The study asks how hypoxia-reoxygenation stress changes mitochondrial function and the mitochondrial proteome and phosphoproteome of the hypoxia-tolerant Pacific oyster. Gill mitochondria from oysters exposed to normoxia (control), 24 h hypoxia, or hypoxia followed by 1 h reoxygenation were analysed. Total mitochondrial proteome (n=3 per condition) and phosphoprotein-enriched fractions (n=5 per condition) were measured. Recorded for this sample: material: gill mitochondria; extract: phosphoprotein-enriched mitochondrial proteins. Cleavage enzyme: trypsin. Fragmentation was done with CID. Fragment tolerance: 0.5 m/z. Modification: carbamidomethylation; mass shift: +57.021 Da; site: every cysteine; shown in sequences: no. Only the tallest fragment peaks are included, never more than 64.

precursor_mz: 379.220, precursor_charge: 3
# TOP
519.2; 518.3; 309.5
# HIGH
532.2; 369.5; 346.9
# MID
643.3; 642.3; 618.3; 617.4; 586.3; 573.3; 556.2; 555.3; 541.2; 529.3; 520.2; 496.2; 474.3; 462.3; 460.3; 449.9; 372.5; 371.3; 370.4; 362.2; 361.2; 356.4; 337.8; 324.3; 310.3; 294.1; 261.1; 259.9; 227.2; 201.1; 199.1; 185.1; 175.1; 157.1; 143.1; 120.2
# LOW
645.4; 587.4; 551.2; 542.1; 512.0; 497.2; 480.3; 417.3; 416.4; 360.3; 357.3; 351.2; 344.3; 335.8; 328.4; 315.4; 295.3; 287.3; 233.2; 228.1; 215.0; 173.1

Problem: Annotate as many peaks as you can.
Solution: [(346.9, "y3 +SLK"), (462.3, "y4 +D"), (519.2, "y5 +G"), (618.3, "y6 +V"), (518.3, "b4"), (617.4, "b5 +V"), (337.8, "b6^2 +G"), (309.5, "b5^2 or y6^2"), (120.2, "immonium F"), (520.2, "y5 isotope")]

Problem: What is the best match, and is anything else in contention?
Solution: RTLFVGDSLK
Estimated probability: 98%